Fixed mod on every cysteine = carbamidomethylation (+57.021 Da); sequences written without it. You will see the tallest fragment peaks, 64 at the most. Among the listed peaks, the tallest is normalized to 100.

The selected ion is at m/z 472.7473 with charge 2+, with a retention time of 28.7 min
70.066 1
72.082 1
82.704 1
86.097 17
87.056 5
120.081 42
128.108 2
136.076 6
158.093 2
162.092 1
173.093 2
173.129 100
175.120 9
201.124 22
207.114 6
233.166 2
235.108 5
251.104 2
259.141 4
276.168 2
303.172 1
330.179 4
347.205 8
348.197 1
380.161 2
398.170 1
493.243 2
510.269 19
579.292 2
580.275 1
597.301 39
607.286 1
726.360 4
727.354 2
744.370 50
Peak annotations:
y1 +R	175.12
y2 +T	276.17
y3 +A	347.21
y4 +Y	510.27
y5 +S	597.30
y6 +F	744.37
b2 +SL	201.12
b3 +F	348.20
y1-17	158.09
y2-17	259.14
y4-17	493.24
y5-18	579.29
y6-18	726.36
b3-18	330.18
b5-18	580.28
a2	173.13
int(AT)	173.09
int(FS-28)	207.11
int(FS)	235.11
int(SY)	251.10
int(FSY-18)	380.16
int(FSY)	398.17
immonium L/I	86.10
immonium F	120.08
immonium Y	136.08
Likeliest peptide: SLFSYATR (99%)
Chemical formula: C43H65N11O13 | Theoretical neutral mass: 943.4763 Da | Mass error: +3.9 ppm | Cleavages seen: 6 of 7 | Protein match: Pentraxin family member (CRP, A0A452R8V7)

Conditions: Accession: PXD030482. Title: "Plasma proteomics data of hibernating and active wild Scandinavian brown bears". Species of origin: Ursus arctos arctos. Protease: trypsin. Fragmentation by HCD; spectra measured on Q Exactive HF.